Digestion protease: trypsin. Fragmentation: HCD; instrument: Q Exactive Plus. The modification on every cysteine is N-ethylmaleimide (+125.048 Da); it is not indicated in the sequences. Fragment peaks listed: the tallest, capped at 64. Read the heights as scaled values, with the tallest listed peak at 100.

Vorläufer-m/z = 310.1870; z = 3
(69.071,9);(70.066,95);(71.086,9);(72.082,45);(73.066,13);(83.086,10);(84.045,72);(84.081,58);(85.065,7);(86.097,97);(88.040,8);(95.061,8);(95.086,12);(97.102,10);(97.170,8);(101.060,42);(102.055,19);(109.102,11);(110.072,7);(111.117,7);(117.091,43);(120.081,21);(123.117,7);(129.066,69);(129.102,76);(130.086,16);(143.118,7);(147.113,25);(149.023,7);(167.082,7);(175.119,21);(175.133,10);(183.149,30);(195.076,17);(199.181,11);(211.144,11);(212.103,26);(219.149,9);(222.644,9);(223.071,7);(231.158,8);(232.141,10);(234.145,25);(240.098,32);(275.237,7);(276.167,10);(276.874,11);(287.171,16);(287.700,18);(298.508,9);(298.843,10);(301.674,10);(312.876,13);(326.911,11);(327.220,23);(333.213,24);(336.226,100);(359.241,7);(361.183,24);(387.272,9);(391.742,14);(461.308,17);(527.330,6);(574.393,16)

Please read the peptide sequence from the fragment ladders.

A precursor at m/z 310.1870 with charge 3+ means a neutral mass of 927.539 Da.

Starting from water plus a proton (19.018), the y series reads from the C-terminus:
y1 147.113: +128.095 = K
y2 234.145: +87.032 = S
y3 333.213: +99.068 = V
y4 461.308: +128.095 = K
y5 574.393: +113.085 = L/I
How far from the last y ion to MH+? 354.15 = residues not identified by this step

From these steps alone: {354.15}LKVSK. L = Leu or Ile.

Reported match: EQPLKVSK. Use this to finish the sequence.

EQP accounts for the 354.15 gap (calc. 354.154).
Total: 927.539 Da calculated, 927.539 Da from the precursor.

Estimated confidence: 99%
Identified fragments: 147.113: y1+ | 234.145: y2+ | 333.213: y3+ | 461.308: y4+ | 231.158: y4++ | 574.393: y5+ | 287.700: y5++ | 336.226: y6++ | 129.102: y1-H2O+ | 130.086: y1-NH3+ | 222.644: y4-NH3++ | 327.220: y6-H2O++ | 391.742: y7-NH3++ | 240.098: b2-H2O+ | 102.055: a1+ | 183.149: internal PL-CO | 211.144: internal PL | 70.066: Imm-P | 72.082: Imm-V | 84.045: Imm-E-H2O | 84.081: Imm-K-NH3 | 86.097: Imm-L/I